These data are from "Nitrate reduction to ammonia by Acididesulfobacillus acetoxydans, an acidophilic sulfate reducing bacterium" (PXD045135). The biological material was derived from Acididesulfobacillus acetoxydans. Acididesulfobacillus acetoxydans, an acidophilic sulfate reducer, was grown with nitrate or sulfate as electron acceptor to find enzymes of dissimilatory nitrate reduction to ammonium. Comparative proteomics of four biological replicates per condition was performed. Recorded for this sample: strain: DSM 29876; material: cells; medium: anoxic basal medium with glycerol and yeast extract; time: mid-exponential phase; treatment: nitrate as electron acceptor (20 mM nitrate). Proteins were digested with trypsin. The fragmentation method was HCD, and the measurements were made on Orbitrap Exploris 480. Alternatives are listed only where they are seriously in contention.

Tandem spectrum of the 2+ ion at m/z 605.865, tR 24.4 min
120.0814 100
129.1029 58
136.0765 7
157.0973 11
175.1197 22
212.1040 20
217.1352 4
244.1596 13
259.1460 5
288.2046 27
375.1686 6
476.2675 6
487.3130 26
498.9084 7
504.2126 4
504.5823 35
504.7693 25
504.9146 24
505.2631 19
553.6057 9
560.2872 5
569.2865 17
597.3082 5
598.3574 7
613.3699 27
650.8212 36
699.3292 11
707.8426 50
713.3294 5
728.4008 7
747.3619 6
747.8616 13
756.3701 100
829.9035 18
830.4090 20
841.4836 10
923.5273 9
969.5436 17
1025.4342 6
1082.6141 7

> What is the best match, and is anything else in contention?
KIQLDPIDLR
Reliability: 99%

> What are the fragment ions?
613.3699: y5; 288.2046: y2; 175.1197: y1; 969.5436: y8; 841.4836: y7; 923.5273: b8; 598.3574: b5; 1082.6141: y9; 728.4008: y6; 476.2675: y8-H2O^2+

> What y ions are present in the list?
y1, y2, y5, y6, y7, y8 and y9.

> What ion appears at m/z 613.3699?
Peak at m/z 613.3699, assigned y5: the last 5 residues (PIDLR), charge 1+.

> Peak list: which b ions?
b5 and b8.